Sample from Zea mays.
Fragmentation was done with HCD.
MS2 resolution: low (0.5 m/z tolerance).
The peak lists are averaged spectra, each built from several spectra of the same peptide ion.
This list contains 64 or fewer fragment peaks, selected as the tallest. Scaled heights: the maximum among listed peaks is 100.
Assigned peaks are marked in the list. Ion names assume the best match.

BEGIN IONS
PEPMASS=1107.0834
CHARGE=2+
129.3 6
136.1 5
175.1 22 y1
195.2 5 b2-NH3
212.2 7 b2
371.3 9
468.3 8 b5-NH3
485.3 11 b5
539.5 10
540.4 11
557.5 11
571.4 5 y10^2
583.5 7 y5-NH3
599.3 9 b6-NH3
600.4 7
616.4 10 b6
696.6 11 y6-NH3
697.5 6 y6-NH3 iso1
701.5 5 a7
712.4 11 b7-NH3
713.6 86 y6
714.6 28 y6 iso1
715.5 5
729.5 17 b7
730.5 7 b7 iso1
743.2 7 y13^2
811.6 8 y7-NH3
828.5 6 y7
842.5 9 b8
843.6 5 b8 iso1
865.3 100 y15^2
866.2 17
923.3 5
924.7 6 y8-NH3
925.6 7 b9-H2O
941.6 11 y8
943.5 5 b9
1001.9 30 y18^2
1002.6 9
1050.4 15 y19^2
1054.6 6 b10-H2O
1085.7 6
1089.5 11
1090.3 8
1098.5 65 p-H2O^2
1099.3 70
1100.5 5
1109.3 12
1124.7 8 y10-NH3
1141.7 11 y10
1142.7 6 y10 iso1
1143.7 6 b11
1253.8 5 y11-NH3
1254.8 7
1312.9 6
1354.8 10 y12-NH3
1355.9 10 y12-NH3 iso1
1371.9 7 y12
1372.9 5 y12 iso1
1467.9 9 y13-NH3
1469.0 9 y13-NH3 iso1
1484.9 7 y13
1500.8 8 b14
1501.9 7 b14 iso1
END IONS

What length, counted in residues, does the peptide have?
The peptide has 20 residues.

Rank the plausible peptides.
{"NPSADMLLTEAELDLGLVRR": 0.99}

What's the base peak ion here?
m/z 865.3 = y15^2; the last 15 residues (MLLTEAELDLGLVRR), charge 2+.

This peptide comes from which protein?
Fructokinase-2 (FRK2, Q6XZ78), residues 123 to 142.

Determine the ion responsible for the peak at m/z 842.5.
The identity of the m/z 842.5 peak is b8: the first 8 residues (NPSADMLL), charge 1+.

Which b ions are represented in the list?
b2, b5, b6, b7, b8, b9, b11 and b14.